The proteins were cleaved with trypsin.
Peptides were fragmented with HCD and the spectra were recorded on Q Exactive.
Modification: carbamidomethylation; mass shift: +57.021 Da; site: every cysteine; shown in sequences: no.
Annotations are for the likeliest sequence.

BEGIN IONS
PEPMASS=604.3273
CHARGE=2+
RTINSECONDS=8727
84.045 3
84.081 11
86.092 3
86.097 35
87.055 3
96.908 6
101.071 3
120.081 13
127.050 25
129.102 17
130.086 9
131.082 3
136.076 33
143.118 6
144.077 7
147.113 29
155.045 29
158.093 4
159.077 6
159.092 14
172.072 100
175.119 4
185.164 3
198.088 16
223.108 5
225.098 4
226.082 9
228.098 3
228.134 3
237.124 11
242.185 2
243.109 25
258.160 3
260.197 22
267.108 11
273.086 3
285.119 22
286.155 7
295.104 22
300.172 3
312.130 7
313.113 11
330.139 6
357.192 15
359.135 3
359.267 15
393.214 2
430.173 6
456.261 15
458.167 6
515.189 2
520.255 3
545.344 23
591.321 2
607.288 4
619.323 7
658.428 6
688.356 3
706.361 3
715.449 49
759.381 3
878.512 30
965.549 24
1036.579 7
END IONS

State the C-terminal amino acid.
K, that is, lysine.

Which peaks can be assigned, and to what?
y1 147.113; y2 260.197; y3 359.267; y4 545.344; y5 658.428; y6 715.449; y7 878.512; y8 965.549; y9 1036.579; b2 172.072; b3 243.109; b4 330.139; y1-H2O 129.102; y1-NH3 130.086; y2-H2O 242.185; b2-NH3 155.045; b3-H2O 225.098; b3-NH3 226.082; b4-H2O 312.130; b4-NH3 313.113; a2 144.077; internal-AS-CO 131.082; internal-AS 159.077; internal-WV-CO 258.160; internal-WV 286.155; internal-IW 300.172; internal-GIW 357.192; internal-GIWV 456.261; internal-YGIW 520.255; imm. K-NH3 84.081; imm. L/I 86.097; imm. N 87.055; imm. Y 136.076; imm. W 159.092

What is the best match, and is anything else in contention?
GNASYGIWVLK
ID confidence: very strong, 99%